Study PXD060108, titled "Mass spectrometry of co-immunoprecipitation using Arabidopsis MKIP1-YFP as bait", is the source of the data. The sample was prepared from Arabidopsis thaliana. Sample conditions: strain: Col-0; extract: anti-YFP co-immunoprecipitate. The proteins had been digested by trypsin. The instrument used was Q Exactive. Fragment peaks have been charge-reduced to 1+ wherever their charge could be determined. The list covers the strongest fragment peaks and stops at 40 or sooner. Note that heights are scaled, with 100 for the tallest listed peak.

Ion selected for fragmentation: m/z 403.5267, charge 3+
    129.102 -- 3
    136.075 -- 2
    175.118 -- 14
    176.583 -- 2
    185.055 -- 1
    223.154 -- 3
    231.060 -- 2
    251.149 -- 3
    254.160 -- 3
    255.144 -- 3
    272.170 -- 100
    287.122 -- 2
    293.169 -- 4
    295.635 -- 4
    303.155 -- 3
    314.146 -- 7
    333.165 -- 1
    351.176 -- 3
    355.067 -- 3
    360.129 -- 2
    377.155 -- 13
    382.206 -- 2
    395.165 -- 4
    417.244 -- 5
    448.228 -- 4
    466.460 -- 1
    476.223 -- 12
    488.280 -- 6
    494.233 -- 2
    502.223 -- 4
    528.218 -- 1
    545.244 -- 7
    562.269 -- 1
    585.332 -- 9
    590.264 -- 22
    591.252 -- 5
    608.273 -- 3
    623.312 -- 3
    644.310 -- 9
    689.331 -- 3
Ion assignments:
175.118  y(1)
231.060  internal DD
254.160  y(2)-H2O
255.144  y(2)-NH3
272.170  y(2)
295.635  b(5)-H2O^2+
351.176  internal HVN
377.155  b(3)-H2O
395.165  b(3)
476.223  b(4)-H2O
494.233  b(4)
502.223  y(4)
590.264  b(5)-H2O
591.252  b(5)-NH3
608.273  b(5)
689.331  b(6)-H2O
Candidate: EQHVNVDDPR
Assignment confidence: 0.99
Molecular formula: C49H77N17O19
Theoretical neutral mass: 1207.5582 Da
Mass error: +0.1 ppm
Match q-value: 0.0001
Order not fixed by the main ion series: E1-H3